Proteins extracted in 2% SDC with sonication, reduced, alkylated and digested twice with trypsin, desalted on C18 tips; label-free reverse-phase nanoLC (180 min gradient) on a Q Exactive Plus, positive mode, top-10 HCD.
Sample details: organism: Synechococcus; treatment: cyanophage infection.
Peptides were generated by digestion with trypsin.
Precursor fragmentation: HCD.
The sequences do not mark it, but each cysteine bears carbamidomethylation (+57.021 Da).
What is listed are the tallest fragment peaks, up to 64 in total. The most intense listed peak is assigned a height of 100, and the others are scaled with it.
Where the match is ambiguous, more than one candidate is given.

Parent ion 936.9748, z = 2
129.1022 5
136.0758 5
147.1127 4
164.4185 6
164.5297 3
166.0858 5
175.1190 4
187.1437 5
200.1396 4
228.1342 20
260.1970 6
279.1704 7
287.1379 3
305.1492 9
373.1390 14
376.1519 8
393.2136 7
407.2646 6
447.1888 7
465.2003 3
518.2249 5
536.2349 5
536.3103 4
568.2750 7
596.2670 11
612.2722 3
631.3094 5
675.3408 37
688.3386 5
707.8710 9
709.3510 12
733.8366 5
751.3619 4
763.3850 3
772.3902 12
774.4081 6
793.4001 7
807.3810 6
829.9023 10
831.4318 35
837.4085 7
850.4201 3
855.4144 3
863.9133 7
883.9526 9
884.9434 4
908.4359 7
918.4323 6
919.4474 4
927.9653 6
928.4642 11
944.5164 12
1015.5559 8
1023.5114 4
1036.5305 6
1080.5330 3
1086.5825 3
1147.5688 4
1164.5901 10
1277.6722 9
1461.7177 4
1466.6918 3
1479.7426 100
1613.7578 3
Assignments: 129.1022 (y1-H2O) | 147.1127 (y1) | 187.1437 (a2) | 260.1970 (y2) | 407.2646 (y3) | 536.3103 (y4) | 568.2750 (a5) | 596.2670 (b5) | 707.8710 (y11++) | 709.3510 (b6) | 733.8366 (b12++) | 763.3850 (y12-H2O++) | 772.3902 (y12++) | 807.3810 (b13++) | 829.9023 (y13++) | 837.4085 (b7) | 863.9133 (b14++) | 908.4359 (y7) | 927.9653 (precursor-H2O++) | 928.4642 (precursor-NH3++) | 1036.5305 (y8) | 1080.5330 (b9) | 1147.5688 (y9-NH3) | 1164.5901 (y9) | 1277.6722 (y10) | 1613.7578 (b13)
Shortlist: {"TIDEHIQKDQEEFLK": "99%"}
Elemental formula: C82H129N21O29 | Theoretical neutral mass: 1871.9265 Da | Precursor error: +4.6 ppm | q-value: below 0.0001 | Precursor neutral mass: 1871.935 Da | Residues whose order the peaks leave open: T1-I2, Q10-E11